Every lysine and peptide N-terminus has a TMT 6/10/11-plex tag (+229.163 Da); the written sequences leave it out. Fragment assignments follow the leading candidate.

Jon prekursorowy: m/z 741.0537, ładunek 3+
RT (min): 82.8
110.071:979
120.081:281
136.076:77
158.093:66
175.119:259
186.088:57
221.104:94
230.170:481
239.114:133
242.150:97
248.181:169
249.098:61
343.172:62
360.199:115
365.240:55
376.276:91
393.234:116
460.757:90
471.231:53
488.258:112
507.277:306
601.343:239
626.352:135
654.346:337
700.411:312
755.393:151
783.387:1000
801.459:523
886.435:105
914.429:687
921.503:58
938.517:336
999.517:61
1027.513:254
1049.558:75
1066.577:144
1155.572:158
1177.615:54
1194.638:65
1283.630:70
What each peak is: y1+ +R = 175.119; y3+ +GQ = 360.199; y4+ +Q = 488.258; y5+ +L = 601.343; y6+ +V = 700.411; y7+ +T = 801.459; y8+ +H = 938.517; y9+ +Q = 1066.577; y10+ +Q = 1194.638; b1+ +Y = 393.234; b2+ +N = 507.277; b3+ +F = 654.346; b4+ +E = 783.387; b5+ +M = 914.429; b6+ +L = 1027.513; b7+ +Q = 1155.572; b8+ +Q = 1283.630; y1-NH3+ = 158.093; y3-NH3+ = 343.172; y4-NH3+ = 471.231; y8-H2O++ = 460.757; y9-NH3+ = 1049.558; y10-NH3+ = 1177.615; a1+ = 365.240; a3+ = 626.352; a4+ = 755.393; a5+ = 886.435; a6+ = 999.517; QG internal = 186.088; HT-H2O internal = 221.104; HT internal = 239.114; LQ internal = 242.150; H immonium = 110.071; F immonium = 120.081; Y immonium = 136.076; whole tag = 230.170
Sequences that fit:
1) YNFEMLQQHTVLQGQR - high
Monoisotopic mass: 2220.1313 Da; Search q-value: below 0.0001; Measured neutral mass: 2220.139 Da; Order not shown by the fragments: G14-Q15

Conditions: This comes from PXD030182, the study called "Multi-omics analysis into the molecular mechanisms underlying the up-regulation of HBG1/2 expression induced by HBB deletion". Species sampled: Homo sapiens. Sample conditions: strain: HUDEP2; material: cells; mixed conditions: wild type and HBB knockout. Protease: trypsin. Acquisition: HCD on LTQ Orbitrap.